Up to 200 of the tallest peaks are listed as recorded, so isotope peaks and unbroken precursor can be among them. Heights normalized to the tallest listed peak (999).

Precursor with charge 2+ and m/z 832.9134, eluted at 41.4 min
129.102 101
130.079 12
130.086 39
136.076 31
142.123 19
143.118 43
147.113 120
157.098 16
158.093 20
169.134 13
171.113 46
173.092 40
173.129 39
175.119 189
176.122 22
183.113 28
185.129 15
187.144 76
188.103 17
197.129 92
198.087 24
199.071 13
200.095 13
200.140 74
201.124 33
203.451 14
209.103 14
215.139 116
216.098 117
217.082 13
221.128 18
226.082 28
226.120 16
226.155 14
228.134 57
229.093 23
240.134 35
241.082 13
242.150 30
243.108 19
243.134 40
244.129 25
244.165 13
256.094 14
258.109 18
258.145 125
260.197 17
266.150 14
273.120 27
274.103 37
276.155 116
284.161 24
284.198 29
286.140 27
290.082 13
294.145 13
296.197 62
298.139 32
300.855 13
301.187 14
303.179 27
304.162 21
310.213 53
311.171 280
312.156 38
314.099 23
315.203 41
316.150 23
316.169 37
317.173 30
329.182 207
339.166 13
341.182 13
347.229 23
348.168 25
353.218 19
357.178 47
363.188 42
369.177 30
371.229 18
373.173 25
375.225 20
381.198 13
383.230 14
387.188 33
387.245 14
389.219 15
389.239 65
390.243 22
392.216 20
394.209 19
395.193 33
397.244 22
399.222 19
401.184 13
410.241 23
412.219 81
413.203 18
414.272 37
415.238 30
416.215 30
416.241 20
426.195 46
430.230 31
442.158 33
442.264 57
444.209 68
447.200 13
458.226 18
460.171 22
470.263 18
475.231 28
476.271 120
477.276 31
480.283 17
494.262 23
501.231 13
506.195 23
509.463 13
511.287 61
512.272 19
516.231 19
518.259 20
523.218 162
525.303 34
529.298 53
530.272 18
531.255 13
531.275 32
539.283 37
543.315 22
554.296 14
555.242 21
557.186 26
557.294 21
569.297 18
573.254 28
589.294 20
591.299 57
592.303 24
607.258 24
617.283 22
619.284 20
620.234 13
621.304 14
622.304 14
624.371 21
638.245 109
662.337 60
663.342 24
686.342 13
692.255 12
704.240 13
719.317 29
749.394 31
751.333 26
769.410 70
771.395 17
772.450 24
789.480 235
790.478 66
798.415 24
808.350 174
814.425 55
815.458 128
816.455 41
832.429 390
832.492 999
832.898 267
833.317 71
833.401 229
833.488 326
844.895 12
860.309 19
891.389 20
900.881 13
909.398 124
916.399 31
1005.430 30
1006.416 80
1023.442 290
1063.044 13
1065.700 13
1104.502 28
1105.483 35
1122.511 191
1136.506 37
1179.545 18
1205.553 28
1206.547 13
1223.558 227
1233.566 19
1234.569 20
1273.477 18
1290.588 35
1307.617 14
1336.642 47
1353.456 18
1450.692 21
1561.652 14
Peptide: ITNLTVNTGLDC(+57.02)SEK, firm, 99%
Calculated monoisotopic mass: 1663.8087 Da
Intensity explained: 38%
Bond coverage: 13 of 14
Species: Homo sapiens
Observed mass: 1663.812 Da
Order taken from the database: I1-T2
Fragment assignments: 147.113: y1; 276.155: y2; 363.188: y3; 523.218: y4; 638.245: y5; 751.333: y6; 808.350: y7; 909.398: y8; 1023.442: y9; 1122.511: y10; 1223.558: y11; 1336.642: y12; 1450.692: y13; 215.139: b2; 329.182: b3; 442.264: b4; 543.315: b5; 129.102: y1-18; 130.086: y1-17; 258.145: y2-18; 506.195: y4-17; 620.234: y5-18; 891.389: y8-18; 1005.430: y9-18; 1006.416: y9-17; 1104.502: y10-18; 1105.483: y10-17; 1205.553: y11-18; 197.129: b2-18; 311.171: b3-18; 312.156: b3-17; 525.303: b5-18; 624.371: b6-18; 187.144: a2; 301.187: a3; 414.272: a4; 143.118: int GL-28; 171.113: int GL; 173.129: int TV-28; 183.113: int TV-18; 188.103: int TN-28; 198.087: int TN-18; 199.071: int SE-18; 200.140: int NL-28; 201.124: int TV; 216.098: int TN; 217.082: int SE; 228.134: int NL; 273.120: int NTG; 286.140: int GLD; 387.188: int TGLD; 416.215: int TVNT; 430.230: int TNLT; 1206.547: y11-18+i

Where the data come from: The material is from Homo sapiens. Experimental condition: clinical group: histologically normal; time: adult; material: CD4+ T cells; extract: basic reversed-phase peptide fractionation; method: basic reversed-phase fractionation, LTQ Orbitrap Elite; fraction: 11. The protein sample was treated with trypsin for digestion. Peptides were fragmented with HCD.